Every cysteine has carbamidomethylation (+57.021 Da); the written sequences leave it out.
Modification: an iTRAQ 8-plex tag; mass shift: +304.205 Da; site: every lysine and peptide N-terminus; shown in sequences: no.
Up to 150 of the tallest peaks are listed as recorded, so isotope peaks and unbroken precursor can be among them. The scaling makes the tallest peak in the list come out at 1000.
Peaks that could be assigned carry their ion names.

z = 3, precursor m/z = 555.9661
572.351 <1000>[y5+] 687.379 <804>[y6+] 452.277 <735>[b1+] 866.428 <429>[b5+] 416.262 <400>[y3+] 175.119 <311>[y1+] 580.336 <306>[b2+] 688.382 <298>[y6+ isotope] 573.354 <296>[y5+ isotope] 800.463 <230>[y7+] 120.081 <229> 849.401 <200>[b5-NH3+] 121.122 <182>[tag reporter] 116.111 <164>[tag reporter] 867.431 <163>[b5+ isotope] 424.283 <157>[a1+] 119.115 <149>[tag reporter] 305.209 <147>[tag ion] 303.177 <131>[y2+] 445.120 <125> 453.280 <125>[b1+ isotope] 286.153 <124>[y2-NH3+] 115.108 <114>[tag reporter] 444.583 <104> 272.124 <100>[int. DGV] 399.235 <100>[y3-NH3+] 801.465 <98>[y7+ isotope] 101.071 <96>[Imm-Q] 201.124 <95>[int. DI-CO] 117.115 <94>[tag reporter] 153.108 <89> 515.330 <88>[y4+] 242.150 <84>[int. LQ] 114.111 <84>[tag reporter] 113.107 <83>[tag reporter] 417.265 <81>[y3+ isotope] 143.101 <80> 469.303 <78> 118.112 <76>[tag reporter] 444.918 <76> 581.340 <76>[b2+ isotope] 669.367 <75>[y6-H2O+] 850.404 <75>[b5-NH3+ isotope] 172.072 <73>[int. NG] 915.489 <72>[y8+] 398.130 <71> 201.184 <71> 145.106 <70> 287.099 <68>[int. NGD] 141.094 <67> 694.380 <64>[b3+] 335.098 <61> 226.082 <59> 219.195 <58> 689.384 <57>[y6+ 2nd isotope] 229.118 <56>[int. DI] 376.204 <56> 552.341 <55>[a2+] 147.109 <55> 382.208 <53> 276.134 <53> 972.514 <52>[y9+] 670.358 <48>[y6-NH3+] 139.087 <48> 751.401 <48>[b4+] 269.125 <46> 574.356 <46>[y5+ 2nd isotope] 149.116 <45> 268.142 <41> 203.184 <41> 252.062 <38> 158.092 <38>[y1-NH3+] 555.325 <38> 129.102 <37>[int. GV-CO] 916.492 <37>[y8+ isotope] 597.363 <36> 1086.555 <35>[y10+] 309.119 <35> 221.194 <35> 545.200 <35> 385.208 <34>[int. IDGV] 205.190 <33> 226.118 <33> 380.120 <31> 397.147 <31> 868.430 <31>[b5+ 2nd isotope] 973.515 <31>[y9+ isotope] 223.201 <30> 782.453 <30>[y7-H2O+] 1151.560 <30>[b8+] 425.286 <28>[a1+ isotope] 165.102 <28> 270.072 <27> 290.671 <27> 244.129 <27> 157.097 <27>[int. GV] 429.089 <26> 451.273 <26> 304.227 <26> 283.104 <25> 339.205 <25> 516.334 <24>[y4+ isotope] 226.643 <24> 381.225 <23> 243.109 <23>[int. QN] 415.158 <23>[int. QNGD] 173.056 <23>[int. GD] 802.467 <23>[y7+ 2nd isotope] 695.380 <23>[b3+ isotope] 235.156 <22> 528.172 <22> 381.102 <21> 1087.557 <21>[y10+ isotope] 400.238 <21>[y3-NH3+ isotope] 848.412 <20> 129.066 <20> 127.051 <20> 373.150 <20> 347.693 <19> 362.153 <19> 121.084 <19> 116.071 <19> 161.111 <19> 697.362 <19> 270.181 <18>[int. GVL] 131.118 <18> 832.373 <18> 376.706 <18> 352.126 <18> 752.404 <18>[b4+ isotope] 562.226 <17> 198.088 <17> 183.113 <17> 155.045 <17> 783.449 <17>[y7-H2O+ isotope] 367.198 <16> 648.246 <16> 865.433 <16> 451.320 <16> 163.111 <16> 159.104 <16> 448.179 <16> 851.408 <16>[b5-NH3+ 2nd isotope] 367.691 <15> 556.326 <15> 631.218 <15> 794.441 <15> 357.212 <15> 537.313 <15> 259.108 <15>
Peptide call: FQNGDIDGVLQR
How sure: 0.99
Mods: only the fixed ones
Chemical formula: C65[13C]7H116N21[15N]O23
Error: -1.4 ppm
Intensity explained: 75%
Bond coverage: 11 of 11
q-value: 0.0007
From protein: 10-formyltetrahydrofolate dehydrogenase (Aldh1l2, A0A8I5ZRH3)
Observed mass: 1664.876 Da

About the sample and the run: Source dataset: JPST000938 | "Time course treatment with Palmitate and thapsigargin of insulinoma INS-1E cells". The sample originates from Rattus rattus. Sample details: material: INS-1E insulinoma cells; strain: INS-1E. Protease for the digest: trypsin. Fragmentation was carried out by HCD, with LTQ Orbitrap Velos as the instrument.